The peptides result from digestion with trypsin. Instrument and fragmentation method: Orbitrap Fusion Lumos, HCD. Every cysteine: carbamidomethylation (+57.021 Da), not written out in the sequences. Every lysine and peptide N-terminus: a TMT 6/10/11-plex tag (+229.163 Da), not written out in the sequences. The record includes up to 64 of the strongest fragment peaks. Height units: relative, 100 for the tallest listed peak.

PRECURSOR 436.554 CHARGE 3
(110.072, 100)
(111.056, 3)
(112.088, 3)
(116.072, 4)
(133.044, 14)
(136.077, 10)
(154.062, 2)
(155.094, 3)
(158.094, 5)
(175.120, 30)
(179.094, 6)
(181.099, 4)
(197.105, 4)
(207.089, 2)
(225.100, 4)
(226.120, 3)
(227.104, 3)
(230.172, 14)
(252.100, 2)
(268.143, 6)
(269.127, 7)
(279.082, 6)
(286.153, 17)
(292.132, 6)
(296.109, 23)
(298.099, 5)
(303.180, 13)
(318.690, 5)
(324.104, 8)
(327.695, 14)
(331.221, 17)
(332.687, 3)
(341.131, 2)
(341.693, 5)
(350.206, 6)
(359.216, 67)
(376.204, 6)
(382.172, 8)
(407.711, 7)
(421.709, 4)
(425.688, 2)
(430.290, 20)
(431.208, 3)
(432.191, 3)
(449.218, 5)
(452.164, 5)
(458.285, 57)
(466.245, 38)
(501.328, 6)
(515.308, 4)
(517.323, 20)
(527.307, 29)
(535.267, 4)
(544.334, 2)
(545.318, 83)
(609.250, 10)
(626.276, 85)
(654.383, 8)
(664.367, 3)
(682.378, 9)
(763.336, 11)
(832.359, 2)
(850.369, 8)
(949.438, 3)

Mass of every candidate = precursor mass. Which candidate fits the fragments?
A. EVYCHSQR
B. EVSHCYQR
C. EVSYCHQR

B
A count of matched b and y ions gives 7 for A, 15 for B and 10 for C.

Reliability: almost certain
Peak labels:
  175.12 y_1
  303.18 y_2
  466.25 y_3
  626.28 y_4
  763.34 y_5
  382.17 y_5 2+
  850.37 y_6
  425.69 y_6 2+
  949.44 y_7
  359.22 b_1
  458.29 b_2
  545.32 b_3
  682.38 b_4
  341.69 b_4 2+
  421.71 b_5 2+
  158.09 y_1-NH3
  286.15 y_2-NH3
  449.22 y_3-NH3
  609.25 y_4-NH3
  832.36 y_6-H2O
  527.31 b_3-H2O
  664.37 b_4-H2O
  332.69 b_4-H2O 2+
  331.22 a_1
  430.29 a_2
  517.32 a_3
  654.38 a_4
  197.11 int(SH-CO)
  207.09 int(SH-H2O)
  225.10 int(SH)
  292.13 int(YQ)
  296.11 int(CY-CO)
  298.10 int(HC)
  324.10 int(CY)
  452.16 int(CYQ)
  110.07 Imm-H
  112.09 Imm-R-NH3
  133.04 Imm-C(cam)
  136.08 Imm-Y
  230.17 tag ion